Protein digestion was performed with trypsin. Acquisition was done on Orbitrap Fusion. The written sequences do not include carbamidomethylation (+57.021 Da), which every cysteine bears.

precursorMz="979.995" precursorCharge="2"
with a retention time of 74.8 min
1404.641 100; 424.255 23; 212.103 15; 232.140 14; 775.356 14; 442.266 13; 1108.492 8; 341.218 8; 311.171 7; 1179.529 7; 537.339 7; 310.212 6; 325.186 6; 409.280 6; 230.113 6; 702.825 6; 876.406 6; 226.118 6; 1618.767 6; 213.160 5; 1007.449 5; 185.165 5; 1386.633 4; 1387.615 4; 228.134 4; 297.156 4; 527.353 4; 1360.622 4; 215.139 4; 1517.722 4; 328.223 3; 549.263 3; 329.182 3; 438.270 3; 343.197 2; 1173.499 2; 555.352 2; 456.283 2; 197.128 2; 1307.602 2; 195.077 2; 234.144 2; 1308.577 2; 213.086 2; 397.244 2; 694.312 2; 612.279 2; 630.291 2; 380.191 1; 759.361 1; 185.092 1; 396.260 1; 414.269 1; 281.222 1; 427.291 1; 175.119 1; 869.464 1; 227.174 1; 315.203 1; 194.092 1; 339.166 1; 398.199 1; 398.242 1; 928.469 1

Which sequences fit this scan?
* IVQTLPQATMTPETTDGR, 99%

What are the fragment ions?
y1 = 175.119, y2 = 232.140, y5 = 549.263, y7 = 775.356, y8 = 876.406, y9 = 1007.449, y10 = 1108.492, y11 = 1179.529, y13 = 1404.641, y13²⁺ = 702.825, y14 = 1517.722, y14²⁺ = 759.361, y15 = 1618.767, b2 = 213.160, b3 = 341.218, b4 = 442.266, b5 = 555.352, y13-H2O = 1386.633, y13-NH3 = 1387.615, y13-NH3²⁺ = 694.312, b4-H2O = 424.255, b5-H2O = 537.339, a2 = 185.165, a4 = 414.269, a5 = 527.353, int(TL-H2O) = 197.128, int(QT-H2O) = 212.103, int(TL) = 215.139, int(PQ) = 226.118, int(VQ) = 228.134, int(QT) = 230.113, int(PQA) = 297.156, int(VQT-H2O) = 311.171, int(QTL-H2O) = 325.186, int(VQT) = 329.182, int(QTL) = 343.197, int(PQATMT) = 630.291

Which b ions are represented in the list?
b2, b3, b4 and b5.

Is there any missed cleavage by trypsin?
No missed cleavages.

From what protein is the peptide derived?
Peptidase T (pepT, Q5LLU1, Ruegeria pomeroyi), residues 246 to 263.